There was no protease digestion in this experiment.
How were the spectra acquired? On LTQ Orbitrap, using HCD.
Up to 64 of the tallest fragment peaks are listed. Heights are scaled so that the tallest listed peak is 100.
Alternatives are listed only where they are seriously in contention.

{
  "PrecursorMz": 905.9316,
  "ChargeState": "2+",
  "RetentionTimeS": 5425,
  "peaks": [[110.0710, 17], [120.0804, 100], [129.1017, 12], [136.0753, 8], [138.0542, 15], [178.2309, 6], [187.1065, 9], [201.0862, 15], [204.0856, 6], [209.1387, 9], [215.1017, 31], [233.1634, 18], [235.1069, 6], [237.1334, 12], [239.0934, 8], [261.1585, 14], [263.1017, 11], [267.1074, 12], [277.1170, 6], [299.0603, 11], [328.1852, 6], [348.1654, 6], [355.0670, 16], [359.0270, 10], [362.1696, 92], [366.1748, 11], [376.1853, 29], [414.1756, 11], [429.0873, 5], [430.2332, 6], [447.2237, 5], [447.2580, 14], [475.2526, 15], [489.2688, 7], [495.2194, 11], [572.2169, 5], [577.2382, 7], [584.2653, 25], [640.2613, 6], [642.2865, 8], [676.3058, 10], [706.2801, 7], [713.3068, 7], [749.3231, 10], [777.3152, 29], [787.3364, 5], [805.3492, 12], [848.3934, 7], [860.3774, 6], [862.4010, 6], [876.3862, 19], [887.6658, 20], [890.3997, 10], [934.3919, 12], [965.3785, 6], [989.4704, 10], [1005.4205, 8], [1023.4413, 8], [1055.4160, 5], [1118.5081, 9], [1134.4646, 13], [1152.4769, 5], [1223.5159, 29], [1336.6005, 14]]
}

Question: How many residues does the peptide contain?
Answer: Number of residues: 15.

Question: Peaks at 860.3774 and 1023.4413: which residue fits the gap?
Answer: The spacing comes out at 163.0639. That corresponds to tyrosine (Y), residue mass 163.0633.

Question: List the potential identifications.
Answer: VDFLIAEYFEHVEEA 99%

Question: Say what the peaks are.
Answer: immonium F at 120.0804; b3 at 362.1696; b2 at 215.1017; int DFL at 376.1853; y10 at 1223.5159; y5 at 584.2653; int FL-CO at 233.1634; immonium H at 110.0710; b4 at 475.2526; y2-H2O at 201.0862; y11 at 1336.6005; int FL at 261.1585; a4 at 447.2580; y9-H2O at 1134.4646; int EH at 267.1074; int HV at 237.1334; int EHV at 366.1748; int FEH at 414.1756; int DF at 263.1017; int EHVE at 495.2194; a2 at 187.1065; int HV-CO at 209.1387; immonium Y at 136.0753; y8-H2O at 1005.4205; y8 at 1023.4413; int DFLI at 489.2688; int YFEH at 577.2382; y6 at 713.3068; int FE at 277.1170; int EHV-H2O at 348.1654; y7 at 860.3774; int DF-CO at 235.1069; y9 at 1152.4769